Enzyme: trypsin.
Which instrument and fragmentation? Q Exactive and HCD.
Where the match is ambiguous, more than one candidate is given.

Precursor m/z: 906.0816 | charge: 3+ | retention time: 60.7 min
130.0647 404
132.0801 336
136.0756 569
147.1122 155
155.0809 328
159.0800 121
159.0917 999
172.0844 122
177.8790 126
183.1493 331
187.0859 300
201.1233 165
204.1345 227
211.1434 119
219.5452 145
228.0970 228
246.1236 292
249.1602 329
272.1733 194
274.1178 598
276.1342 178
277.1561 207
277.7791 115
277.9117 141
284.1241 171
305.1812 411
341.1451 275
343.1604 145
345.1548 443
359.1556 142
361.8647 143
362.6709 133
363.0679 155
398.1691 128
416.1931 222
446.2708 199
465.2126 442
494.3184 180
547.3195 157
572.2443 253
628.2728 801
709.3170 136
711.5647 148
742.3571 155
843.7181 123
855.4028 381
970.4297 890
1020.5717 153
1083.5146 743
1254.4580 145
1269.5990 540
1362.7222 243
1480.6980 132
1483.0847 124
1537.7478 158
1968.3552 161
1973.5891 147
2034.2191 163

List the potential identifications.
SWAASSSYGPGEGPIWLDNIYC(+57.02)TGK
P(correct): 0.99

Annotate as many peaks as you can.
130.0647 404 ?
132.0801 336 ?
136.0756 569 imm Y
147.1122 155 y1
155.0809 328 int. GP
159.0800 121 ?
159.0917 999 imm W
172.0844 122 ?
177.8790 126 ?
183.1493 331 int. PI-CO
187.0859 300 ?
201.1233 165 ?
204.1345 227 y2
211.1434 119 int. PI
219.5452 145 ?
228.0970 228 ?
246.1236 292 a2
249.1602 329 int. IY-CO
272.1733 194 ?
274.1178 598 b2
276.1342 178 ?
277.1561 207 int. IY
277.7791 115 ?
277.9117 141 ?
284.1241 171 int. PGE
305.1812 411 y3
341.1451 275 int. GPGE
343.1604 145 int. LDN
345.1548 443 b3
359.1556 142 ?
361.8647 143 ?
362.6709 133 y6-NH3^2+
363.0679 155 ?
398.1691 128 ?
416.1931 222 b4
446.2708 199 ?
465.2126 442 y4
494.3184 180 ?
547.3195 157 ?
572.2443 253 b6-H2O
628.2728 801 y5
709.3170 136 ?
711.5647 148 ?
742.3571 155 ?
843.7181 123 ?
855.4028 381 y7
970.4297 890 y8
1020.5717 153 ?
1083.5146 743 y9
1254.4580 145 ?
1269.5990 540 y10
1362.7222 243 ?
1480.6980 132 ?
1483.0847 124 ?
1537.7478 158 ?
1968.3552 161 ?
1973.5891 147 ?
2034.2191 163 ?

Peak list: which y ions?
y1, y2, y3, y4, y5, y7, y8, y9 and y10.

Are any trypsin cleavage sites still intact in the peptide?
It has none.

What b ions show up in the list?
b2, b3 and b4.

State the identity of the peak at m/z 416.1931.
Ion: b4. m/z: 416.1931. Corresponds to the first 4 residues (SWAA), charge 1+.